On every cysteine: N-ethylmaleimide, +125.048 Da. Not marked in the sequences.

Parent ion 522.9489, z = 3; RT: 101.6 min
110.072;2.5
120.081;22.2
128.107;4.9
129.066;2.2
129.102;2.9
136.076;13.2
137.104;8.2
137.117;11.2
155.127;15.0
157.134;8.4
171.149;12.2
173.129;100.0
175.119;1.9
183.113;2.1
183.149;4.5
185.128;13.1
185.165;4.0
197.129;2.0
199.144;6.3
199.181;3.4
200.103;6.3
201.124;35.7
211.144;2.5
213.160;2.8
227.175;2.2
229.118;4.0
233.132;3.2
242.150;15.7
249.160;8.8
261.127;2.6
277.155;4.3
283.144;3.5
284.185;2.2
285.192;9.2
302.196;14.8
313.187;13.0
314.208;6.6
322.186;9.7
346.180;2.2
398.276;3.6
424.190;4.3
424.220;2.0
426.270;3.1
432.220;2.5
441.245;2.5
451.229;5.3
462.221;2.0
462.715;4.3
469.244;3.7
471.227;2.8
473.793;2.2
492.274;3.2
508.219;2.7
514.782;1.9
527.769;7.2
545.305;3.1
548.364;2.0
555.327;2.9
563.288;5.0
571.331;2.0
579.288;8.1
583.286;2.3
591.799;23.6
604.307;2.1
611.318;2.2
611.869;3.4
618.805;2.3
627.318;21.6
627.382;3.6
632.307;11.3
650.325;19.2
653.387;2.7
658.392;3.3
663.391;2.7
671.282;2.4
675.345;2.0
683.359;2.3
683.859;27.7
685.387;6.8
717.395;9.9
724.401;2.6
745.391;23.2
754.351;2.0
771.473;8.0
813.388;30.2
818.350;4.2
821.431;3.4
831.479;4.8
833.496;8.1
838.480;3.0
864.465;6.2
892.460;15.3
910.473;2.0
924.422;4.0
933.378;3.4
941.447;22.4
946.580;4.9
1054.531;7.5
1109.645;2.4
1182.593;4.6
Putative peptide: SILAGALQYAQEHR(+10) (very strong)
Calculated monoisotopic mass: 1565.8190 Da
Precursor error: +3.8 ppm
Matched intensity: 55%
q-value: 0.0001
Organism: Drosophila melanogaster
Observed mass: 1565.825 Da
Order not shown by the fragments: S1-I2
Ions assigned: a2 = 173.129 | b2 = 201.124 | y6 = 813.388 | y12++ = 683.859 | y10++ = 591.799 | y7 = 941.447 | y11++ = 627.318 | y5 = 650.325 | int. LQ = 242.150 | imm Y = 136.076 | y1 = 185.128 | int. ALQ = 313.187 | y2 = 322.186 | y4 = 579.288 | y8 = 1054.531 | y8++ = 527.769 | b3 = 314.208 | int. AQ = 200.103 | y3 = 451.229 | y9++ = 563.288 | y10 = 1182.593 | y7-NH3++ = 462.715 | y7-NH3 = 924.422 | int. IL-CO = 199.181 | y7++ = 471.227 | imm H = 110.072 | y10-NH3++ = 583.286 | y11-NH3++ = 618.805 | int. IL = 227.175 | int. AG = 129.066 | b2-H2O = 183.113 | y7-H2O++ = 462.221 | y12-NH3++ = 675.345

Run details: This one is from Drosophila melanogaster. Experimental condition: strain: S2R+; material: cells; silac mix: Hakai knockdown (heavy) vs lacZ control knockdown (light), forward. enzyme=trypsin. Note that the data were acquired on Q Exactive Plus with HCD fragmentation.